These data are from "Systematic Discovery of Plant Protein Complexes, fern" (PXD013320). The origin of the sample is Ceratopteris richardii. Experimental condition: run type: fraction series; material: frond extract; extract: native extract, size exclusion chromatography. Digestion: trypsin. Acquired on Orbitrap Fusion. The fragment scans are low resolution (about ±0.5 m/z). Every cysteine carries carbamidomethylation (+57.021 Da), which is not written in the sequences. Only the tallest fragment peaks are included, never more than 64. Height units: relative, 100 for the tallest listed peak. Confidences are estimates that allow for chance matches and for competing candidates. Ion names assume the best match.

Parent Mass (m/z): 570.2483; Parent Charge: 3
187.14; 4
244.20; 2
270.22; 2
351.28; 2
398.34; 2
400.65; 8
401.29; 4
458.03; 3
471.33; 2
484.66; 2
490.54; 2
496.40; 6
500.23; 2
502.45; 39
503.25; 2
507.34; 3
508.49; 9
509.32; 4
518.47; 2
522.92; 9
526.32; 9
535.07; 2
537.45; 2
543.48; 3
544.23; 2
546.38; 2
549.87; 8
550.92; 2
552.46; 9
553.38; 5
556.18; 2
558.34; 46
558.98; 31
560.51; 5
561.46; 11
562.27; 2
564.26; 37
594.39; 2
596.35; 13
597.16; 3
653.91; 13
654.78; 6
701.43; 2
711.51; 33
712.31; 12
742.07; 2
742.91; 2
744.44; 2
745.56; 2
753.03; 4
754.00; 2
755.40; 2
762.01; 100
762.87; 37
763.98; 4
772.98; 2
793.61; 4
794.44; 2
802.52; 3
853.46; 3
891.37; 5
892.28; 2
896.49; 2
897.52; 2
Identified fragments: 187.14 b2, 400.65 y8²⁺, 507.34 y5, 508.49 y14³⁺, 522.92 y10²⁺, 526.32 y15-H2O³⁺ or y15-NH3³⁺, 564.26 prec-H2O³⁺, 596.35 y11²⁺, 653.91 y12²⁺, 701.43 y7, 711.51 y13²⁺, 762.01 y14²⁺
Call: DATDDFEDVGHSTTAK
Confidence: 0.99
Mods: none; Elemental formula: C70H105N19O31; Calculated monoisotopic mass: 1707.7224 Da; Error: +0.4 ppm; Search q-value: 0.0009; Organism: Ceratopteris richardii; Observed mass: 1707.723 Da